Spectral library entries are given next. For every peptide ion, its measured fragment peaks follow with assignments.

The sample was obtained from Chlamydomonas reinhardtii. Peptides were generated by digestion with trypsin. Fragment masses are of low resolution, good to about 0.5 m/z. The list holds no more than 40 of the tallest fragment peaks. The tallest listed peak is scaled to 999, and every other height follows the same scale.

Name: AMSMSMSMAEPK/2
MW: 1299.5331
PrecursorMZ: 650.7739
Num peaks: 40
244.18 332 y2
355.14 328
373.20 329 y3
433.90 438
533.26 282
533.94 215
540.98 367
549.84 319 y10 2+
572.01 692
599.41 195
621.28 207 b6-H2O
623.73 217
624.48 231
626.55 212
632.46 437
633.21 528
638.26 315
639.28 270 b6
641.09 520
641.78 999 parent-H2O 2+
642.40 667
662.42 393 y6
701.45 176
729.22 525
730.12 207
793.41 282 y7
825.69 205
866.70 742
867.56 704
880.43 500 y8
881.36 229 y8 M+1
890.64 210
897.41 476
898.41 215
928.42 312 b9
1039.43 188 b10-H2O
1057.43 460 b10
1058.43 248 b10 M+1
1098.54 656 y10
1099.51 330 y10 M+1
Match confidence: firm

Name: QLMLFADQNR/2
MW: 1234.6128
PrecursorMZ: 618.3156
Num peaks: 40
201.09 123
249.11 217
277.06 224
356.14 124 b3-NH3
376.21 281
377.15 87
441.05 83
469.26 236 b4-NH3
532.26 150 y4
543.80 195
562.22 118
571.30 101
572.29 259
573.27 85
600.93 110
603.26 314 y5
604.26 87 y5 M+1
608.68 105
609.30 999 parent-H2O 2+
609.93 630
645.34 94
663.28 97
664.32 145
673.37 309
674.41 106
750.41 313 y6
751.37 116 y6 M+1
769.50 85
805.56 161
858.51 95
859.50 495
860.42 198
861.51 123
863.53 138 y7
957.66 108
958.53 573
959.50 368
994.53 128 y8
1089.59 158 y9-H2O
1090.57 162 y9-NH3
Match confidence: firm